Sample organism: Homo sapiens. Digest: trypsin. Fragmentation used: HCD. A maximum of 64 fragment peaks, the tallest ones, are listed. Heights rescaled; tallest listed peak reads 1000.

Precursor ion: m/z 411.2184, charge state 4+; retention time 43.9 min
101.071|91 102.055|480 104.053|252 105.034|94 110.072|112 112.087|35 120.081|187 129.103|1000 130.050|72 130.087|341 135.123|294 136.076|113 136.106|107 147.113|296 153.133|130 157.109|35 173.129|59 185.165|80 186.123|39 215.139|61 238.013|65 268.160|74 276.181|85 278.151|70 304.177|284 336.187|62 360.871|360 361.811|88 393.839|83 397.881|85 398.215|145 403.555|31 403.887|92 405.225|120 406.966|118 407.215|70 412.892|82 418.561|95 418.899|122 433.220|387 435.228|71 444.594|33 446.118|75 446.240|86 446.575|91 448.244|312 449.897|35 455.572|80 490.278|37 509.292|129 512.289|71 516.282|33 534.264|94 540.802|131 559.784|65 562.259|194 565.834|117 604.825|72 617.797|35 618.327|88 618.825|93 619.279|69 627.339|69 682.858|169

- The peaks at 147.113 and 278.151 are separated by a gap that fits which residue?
  Difference 131.038, in line with methionine (M) (residue mass 131.040).

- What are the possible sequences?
  RFEEGKGRYLQMK
Posterior probability: 99%

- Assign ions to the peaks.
  m/z 129.103: y1-H2O
m/z 102.055: imm(E)
m/z 433.220: b3
m/z 360.871: y9³⁺
m/z 130.087: y1-NH3
m/z 448.244: y7²⁺
m/z 147.113: y1
m/z 304.177: b2
m/z 104.053: imm(M)
m/z 562.259: b4
m/z 120.081: imm(F)
m/z 682.858: b11²⁺
m/z 540.802: y9²⁺
m/z 405.225: a3
m/z 406.966: prec-NH3⁴⁺
m/z 136.076: imm(Y)
m/z 534.264: a4
m/z 618.825: b10²⁺
m/z 403.887: y10³⁺
m/z 101.071: imm(Q)
m/z 276.181: a2
m/z 412.892: b10³⁺
m/z 455.572: b11³⁺
m/z 512.289: y8²⁺
m/z 407.215: prec-NH3⁴⁺ M+1
m/z 278.151: y2
m/z 619.279: b5
m/z 186.123: int GK
m/z 490.278: int GRYL
m/z 112.087: imm(R-NH3)

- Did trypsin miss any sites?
  Yes, 3; the enzyme did not cut after R1, K6 and R8.